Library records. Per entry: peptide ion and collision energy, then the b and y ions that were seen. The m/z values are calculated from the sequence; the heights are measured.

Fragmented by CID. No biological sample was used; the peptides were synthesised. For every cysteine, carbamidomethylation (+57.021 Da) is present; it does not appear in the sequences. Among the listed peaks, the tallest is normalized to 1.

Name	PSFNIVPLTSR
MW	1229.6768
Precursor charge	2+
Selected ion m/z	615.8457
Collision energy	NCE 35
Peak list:
1133.631 <0.05> = y10
1046.599 <0.14> = y9
899.531 <0.18> = y8
785.488 <0.18> = y7
755.409 <0.01> = b7
672.404 <0.85> = y6
658.356 <0.23> = b6
573.336 <1.00> = y5
567.319 <0.01> = y10 2+
559.287 <0.33> = b5
523.803 <0.06> = y9 2+
476.283 <0.02> = y4
446.203 <0.12> = b4
363.199 <0.02> = y3
332.160 <0.03> = b3
262.151 <0.04> = y2
185.092 <0.02> = b2

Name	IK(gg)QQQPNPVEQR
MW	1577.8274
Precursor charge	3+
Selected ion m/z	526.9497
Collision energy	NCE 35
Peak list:
951.501 <0.04> = b7
839.437 <0.33> = y7
742.384 <0.05> = y6
740.405 <0.44> = b5
733.379 <0.02> = y11 2+
638.836 <0.03> = b10 2+
628.341 <0.57> = y5
612.346 <0.18> = b4
574.315 <0.03> = b9 2+
548.281 <0.02> = y9 2+
531.289 <0.01> = y4
484.288 <0.11> = b3
476.254 <0.49> = b7 2+
432.220 <0.07> = y3
420.222 <1.00> = y7 2+
419.233 <0.02> = b6 2+
370.706 <0.34> = b5 2+
356.229 <0.08> = b2
314.674 <0.28> = y5 2+
306.677 <0.08> = b4 2+
303.178 <0.04> = y2
242.648 <0.02> = b3 2+

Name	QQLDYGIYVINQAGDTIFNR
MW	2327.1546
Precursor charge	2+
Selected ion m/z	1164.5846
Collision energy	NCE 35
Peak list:
1958.961 <0.04> = y17
1892.939 <0.04> = b17
1843.934 <0.14> = y16
1779.855 <0.01> = b16
1680.870 <0.23> = y15
1678.807 <0.04> = b15
1623.849 <0.06> = y14
1563.780 <0.02> = b14
1510.765 <0.70> = y13
1506.759 <0.06> = b13
1435.722 <0.05> = b12
1347.702 <0.45> = y12
1307.663 <0.03> = b11
1248.633 <0.74> = y11
1193.620 <0.09> = b10
1135.549 <1.00> = y10
1100.555 <0.03> = y19 2+
1080.536 <0.19> = b9
1036.526 <0.05> = y18 2+
1021.506 <0.18> = y9
981.468 <0.11> = b8
922.471 <0.04> = y16 2+
893.448 <0.38> = y8
822.410 <0.45> = y7
818.404 <0.13> = b7
765.389 <0.10> = y6
755.886 <0.02> = y13 2+
705.320 <0.03> = b6
674.354 <0.01> = y12 2+
650.362 <0.31> = y5
648.299 <0.04> = b5
549.314 <0.08> = y4
485.235 <0.02> = b4
436.230 <0.15> = y3
370.208 <0.01> = b3